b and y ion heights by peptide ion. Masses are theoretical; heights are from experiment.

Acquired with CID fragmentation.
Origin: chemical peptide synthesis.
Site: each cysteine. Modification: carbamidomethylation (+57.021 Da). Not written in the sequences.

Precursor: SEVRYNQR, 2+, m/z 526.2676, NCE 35
1) 472.251  100 b4
2) 418.230  76 y6²⁺
3) 482.752  14 y7²⁺
4) 439.212  14 b7²⁺
5) 580.284  13 y4
6) 877.416  13 b7
7) 375.182  12 b6²⁺
8) 749.358  11 b6
9) 175.119  11 y1
10) 736.385  10 y5
11) 417.220  9 y3
12) 635.315  7 b5
13) 303.178  7 y2
14) 217.082  5 b2
15) 368.696  5 y5²⁺
16) 316.150  4 b3
17) 318.161  3 b5²⁺
18) 835.453  3 y6
19) 964.496  1 y7

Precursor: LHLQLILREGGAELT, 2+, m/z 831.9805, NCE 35
1) 772.451  100 b14²⁺
2) 715.909  62 b13²⁺
3) 651.388  14 b12²⁺
4) 987.646  14 b8
5) 718.461  14 b6
6) 945.500  13 y9
7) 1412.811  11 y13
8) 1116.689  11 b9
9) 1058.584  9 y10
10) 1301.769  8 b12
11) 605.377  8 b5
12) 1173.710  7 b10
13) 1171.668  6 y11
14) 1299.727  6 y12
15) 364.234  5 b3
16) 676.315  4 y7
17) 251.150  4 b2
18) 615.870  4 b11²⁺
19) 1230.732  3 b11
20) 492.293  3 b4
21) 775.438  3 y14²⁺
22) 1430.811  2 b13
23) 706.909  2 y13²⁺
24) 587.359  2 b10²⁺
25) 547.272  2 y6
26) 558.848  1 b9²⁺
27) 362.192  1 y3
28) 494.327  1 b8²⁺
29) 490.251  1 y5
30) 433.229  1 y4
31) 650.367  1 y12²⁺
32) 473.254  1 y9²⁺
33) 832.416  1 y8
34) 586.338  1 y11²⁺
35) 831.545  1 b7
36) 1543.896  1 b14
37) 416.276  1 b7²⁺
38) 233.150  1 y2
39) 1549.870  1 y14

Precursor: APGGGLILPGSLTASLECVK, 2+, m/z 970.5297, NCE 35
1) 1261.646  100 y12
2) 1374.730  26 y13
3) 679.414  24 b8
4) 566.330  13 b7
5) 1487.814  10 y14
6) 935.011  6 y19²⁺
7) 453.246  5 b6
8) 907.455  4 y8
9) 1164.593  4 y11
10) 857.974  3 y17²⁺
11) 806.408  3 y7
12) 920.520  3 b11
13) 1793.947  3 b19
14) 1405.805  2 b16
15) 1205.689  2 b14
16) 687.869  2 y13²⁺
17) 776.466  2 b9
18) 1020.539  2 y9
19) 735.371  2 y6
20) 340.162  2 b5
21) 1771.962  2 y18
22) 1134.652  2 b13
23) 829.463  2 y16²⁺
24) 631.326  1 y12²⁺
25) 406.212  1 y3
26) 535.254  1 y4
27) 648.339  1 y5
28) 1292.721  1 b15
29) 886.485  1 y18²⁺
30) 1714.941  1 y17
31) 1033.604  1 b12
32) 1600.898  1 y15
33) 582.800  1 y11²⁺
34) 1657.919  1 y16
35) 554.289  1 y10²⁺
36) 744.411  1 y14²⁺

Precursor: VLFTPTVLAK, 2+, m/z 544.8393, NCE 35
1) 876.519  100 y8
2) 213.160  25 b2
3) 628.403  25 y6
4) 729.451  21 y7
5) 461.276  10 b4
6) 438.763  9 y8²⁺
7) 360.228  6 b3
8) 314.705  6 y6²⁺
9) 495.305  2 y9²⁺
10) 989.603  2 y9
11) 942.566  2 b9
12) 331.234  1 y3
13) 871.529  1 b8
14) 218.150  1 y2
15) 758.445  1 b7
16) 531.350  1 y5
17) 659.376  1 b6
18) 558.329  1 b5
19) 365.229  1 y7²⁺

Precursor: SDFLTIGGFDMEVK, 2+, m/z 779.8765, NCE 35
1) 882.403  100 y8
2) 825.381  37 y7
3) 995.487  30 y9
4) 1096.534  29 y10
5) 677.350  16 b6
6) 734.372  12 b7
7) 564.266  11 b5
8) 1412.640  11 b13
9) 678.847  10 y12²⁺
10) 621.291  9 y5
11) 768.360  7 y6
12) 350.135  7 b3
13) 463.219  5 b4
14) 1209.618  5 y11
15) 1313.572  5 b12
16) 506.264  4 y4
17) 938.462  4 b9
18) 1053.489  3 b10
19) 1184.529  3 b11
20) 375.224  2 y3
21) 605.313  2 y11²⁺
22) 246.181  1 y2
23) 736.361  1 y13²⁺
24) 791.393  1 b8
25) 498.247  1 y9²⁺
26) 548.771  1 y10²⁺
27) 1356.687  1 y12
28) 413.194  1 y7²⁺

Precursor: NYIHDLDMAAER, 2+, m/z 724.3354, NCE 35
1) 1057.473  100 y9
2) 920.414  70 y8
3) 585.782  59 y10²⁺
4) 529.240  57 y9²⁺
5) 577.276  38 y5
6) 805.387  30 y7
7) 391.198  22 b3
8) 871.394  21 b7
9) 692.303  19 y6
10) 1170.557  15 y10
11) 667.314  13 y11²⁺
12) 528.257  13 b4
13) 643.283  12 b5
14) 278.114  9 b2
15) 756.367  7 b6
16) 446.236  6 y4
17) 375.199  4 y3
18) 1002.435  4 b8
19) 1073.472  4 b9
20) 1273.552  3 b11
21) 1144.509  3 b10
22) 304.162  2 y2
23) 637.280  1 b11²⁺
24) 403.197  1 y7²⁺
25) 537.240  1 b9²⁺
26) 436.201  1 b7²⁺
27) 1333.620  1 y11

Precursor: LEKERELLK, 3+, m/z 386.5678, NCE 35
1) 458.285  100 y7²⁺
2) 522.806  66 y8²⁺
3) 449.753  18 b7²⁺
4) 506.295  17 b8²⁺
5) 243.134  13 b2
6) 394.237  9 y6²⁺
7) 147.113  6 y1
8) 329.716  5 y5²⁺
9) 328.690  3 b5²⁺
10) 371.229  3 b3
11) 898.499  3 b7
12) 787.467  2 y6
13) 656.373  2 b5
14) 373.281  2 y3
15) 260.197  1 y2
16) 393.211  1 b6²⁺
17) 500.271  1 b4
18) 658.425  1 y5
19) 785.415  1 b6
20) 502.324  1 y4
21) 187.144  1 y3²⁺
22) 186.118  1 b3²⁺
23) 915.562  1 y7

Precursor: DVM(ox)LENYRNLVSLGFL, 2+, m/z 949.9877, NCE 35
1) 810.906  100 b14²⁺
2) 884.440  88 b15²⁺
3) 1363.667  81 b11
4) 536.308  27 y5
5) 782.395  21 b13²⁺
6) 725.853  17 b12²⁺
7) 682.337  17 b11²⁺
8) 1264.599  14 b10
9) 1450.699  12 b12
10) 1563.784  12 b13
11) 632.803  11 b10²⁺
12) 862.503  11 y8
13) 449.276  7 y4
14) 1037.472  6 b8
15) 635.376  6 y6
16) 1018.604  5 y9
17) 718.308  5 b6
18) 1620.805  4 b14
19) 769.422  4 y13²⁺
20) 881.371  4 b7
21) 336.192  4 y3
22) 604.265  3 b5
23) 1181.668  3 y10
24) 748.460  3 y7
25) 1295.711  3 y11
26) 1151.515  3 b9
27) 892.474  2 y15²⁺
28) 842.940  2 y14²⁺
29) 362.138  2 b3
30) 576.261  2 b9²⁺
31) 1424.753  1 y12
32) 279.170  1 y2
33) 648.359  1 y11²⁺
34) 1537.837  1 y13
35) 475.222  1 b4
36) 712.880  1 y12²⁺
37) 519.240  1 b8²⁺
38) 1684.873  1 y14
39) 591.338  1 y10²⁺
40) 1767.873  1 b15

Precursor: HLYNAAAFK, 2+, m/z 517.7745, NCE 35
1) 784.399  100 y7
2) 251.150  56 b2
3) 897.483  45 y8
4) 741.368  27 b7
5) 888.436  17 b8
6) 621.336  17 y6
7) 294.181  11 y2
8) 670.331  9 b6
9) 365.218  6 y3
10) 599.294  4 b5
11) 436.255  4 y4
12) 414.214  4 b3
13) 507.293  3 y5
14) 335.669  2 b6²⁺
15) 528.257  2 b4
16) 371.188  1 b7²⁺
17) 147.113  1 y1
18) 449.245  1 y8²⁺
19) 300.150  1 b5²⁺
20) 311.171  1 y6²⁺
21) 444.722  1 b8²⁺
22) 392.703  1 y7²⁺
23) 264.632  1 b4²⁺
24) 218.631  1 y4²⁺
25) 254.150  1 y5²⁺

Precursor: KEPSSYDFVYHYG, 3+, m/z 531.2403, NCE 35
1) 539.225  100 y4
2) 638.293  37 y5
3) 477.714  31 b8²⁺
4) 677.309  28 b11²⁺
5) 393.184  28 y6²⁺
6) 807.352  21 b7
7) 404.180  19 b7²⁺
8) 954.420  16 b8
9) 785.362  13 y6
10) 319.650  12 y5²⁺
11) 692.325  11 b6
12) 608.780  11 b10²⁺
13) 376.162  8 y3
14) 450.698  8 y7²⁺
15) 758.841  8 b12²⁺
16) 239.103  6 y2
17) 900.389  6 y7
18) 667.788  5 y11²⁺
19) 442.230  4 b4
20) 258.145  3 b2
21) 346.666  2 b6²⁺
22) 355.198  2 b3
23) 732.309  2 y12²⁺
24) 619.262  2 y10²⁺
25) 575.746  1 y9²⁺
26) 270.116  1 y4²⁺
27) 1053.489  1 b9
28) 188.584  1 y3²⁺
29) 221.618  1 b4²⁺
30) 532.230  1 y8²⁺
31) 178.102  1 b3²⁺
32) 265.134  1 b5²⁺
33) 1063.452  1 y8
34) 527.248  1 b9²⁺
35) 1216.552  1 b10

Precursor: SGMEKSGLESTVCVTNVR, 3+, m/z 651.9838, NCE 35
1) 748.377  100 y6
2) 588.346  81 y5
3) 603.787  51 b12²⁺
4) 489.278  39 y4
5) 620.271  38 b6
6) 840.882  30 b16²⁺
7) 890.416  30 b17²⁺
8) 847.445  30 y7
9) 790.376  29 b8
10) 683.802  26 b13²⁺
11) 554.253  23 b11²⁺
12) 783.861  23 b15²⁺
13) 388.230  21 y3
14) 582.788  17 y10²⁺
15) 424.226  14 y7²⁺
16) 775.404  14 y14²⁺
17) 533.239  14 b5
18) 518.266  14 y9²⁺
19) 905.445  13 y16²⁺
20) 1206.567  13 b12
21) 374.692  13 y6²⁺
22) 667.840  12 y12²⁺
23) 919.419  12 b9
24) 274.187  10 y2
25) 460.213  9 b9²⁺
26) 474.750  9 y8²⁺
27) 711.356  6 y13²⁺
28) 933.956  6 y17²⁺
29) 245.143  5 y4²⁺
30) 948.493  5 y8
31) 1107.499  5 b11
32) 276.101  4 b3
33) 1006.451  4 b10
34) 1035.525  4 y9
35) 405.144  3 b4
36) 310.639  3 b6²⁺
37) 339.150  3 b7²⁺
38) 1277.652  1 y11
39) 1465.666  1 b14
40) 1366.598  1 b13

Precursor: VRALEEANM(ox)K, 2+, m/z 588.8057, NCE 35
1) 698.383  100 b6
2) 479.228  71 y4
3) 539.271  71 y9²⁺
4) 883.463  70 b8
5) 569.341  70 b5
6) 1030.499  55 b9
7) 769.420  47 b7
8) 515.753  39 b9²⁺
9) 608.271  33 y5
10) 921.435  25 y8
11) 442.235  23 b8²⁺
12) 440.298  21 b4
13) 256.177  15 b2
14) 294.148  15 y2
15) 408.191  14 y3
16) 737.313  9 y6
17) 327.214  8 b3
18) 461.221  7 y8²⁺
19) 850.398  6 y7
20) 385.214  5 b7²⁺
21) 369.160  1 y6²⁺

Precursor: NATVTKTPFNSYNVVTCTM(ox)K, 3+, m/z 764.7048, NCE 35
1) 755.343  100 y6
2) 953.956  74 y16²⁺
3) 656.274  70 y5
4) 968.454  41 y8
5) 818.920  33 b15²⁺
6) 719.852  29 b13²⁺
7) 555.227  23 y4
8) 854.411  23 y7
9) 869.444  18 b16²⁺
10) 788.860  16 y13²⁺
11) 716.394  15 b7
12) 662.830  13 b12²⁺
13) 839.384  10 y14²⁺
14) 903.432  10 y15²⁺
15) 1074.558  9 b10
16) 1073.501  9 b19²⁺
17) 666.800  7 y11²⁺
18) 581.299  6 b11²⁺
19) 395.196  6 y3
20) 566.262  6 y9²⁺
21) 960.515  5 b9
22) 615.346  5 b6
23) 484.731  5 y8²⁺
24) 1161.590  5 b11
25) 949.459  5 b17²⁺
26) 386.203  5 b4
27) 609.778  4 y10²⁺
28) 769.386  4 b14²⁺
29) 1324.653  4 b12
30) 287.135  4 b3
31) 1131.517  4 y9
32) 487.251  3 b5
33) 294.148  3 y2
34) 1218.549  3 y10
35) 740.334  2 y12²⁺
36) 328.641  2 y5²⁺
37) 480.761  2 b9²⁺
38) 278.117  2 y4²⁺
39) 427.709  2 y7²⁺
40) 1438.696  1 b13
41) 1332.592  1 y11
42) 813.446  1 b8
43) 378.175  1 y6²⁺
44) 1576.713  1 y13
45) 1537.765  1 b14
46) 407.227  1 b8²⁺
47) 308.177  1 b6²⁺
48) 1636.833  1 b15

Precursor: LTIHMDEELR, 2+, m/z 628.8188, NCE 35
1) 465.211  100 y7²⁺
2) 465.282  100 b4
3) 792.356  64 y6
4) 521.753  60 y8²⁺
5) 596.323  55 b5
6) 929.415  37 y7
7) 288.203  29 y2
8) 661.315  29 y5
9) 969.435  29 b8
10) 328.223  28 b3
11) 572.277  24 y9²⁺
12) 546.288  19 y4
13) 711.349  12 b6
14) 1042.499  11 y8
15) 840.392  6 b7
16) 417.246  6 y3
17) 215.139  6 b2
18) 1082.519  5 b9
19) 485.221  2 b8²⁺
20) 331.161  2 y5²⁺
21) 175.119  2 y1
22) 356.178  2 b6²⁺
23) 1143.546  1 y9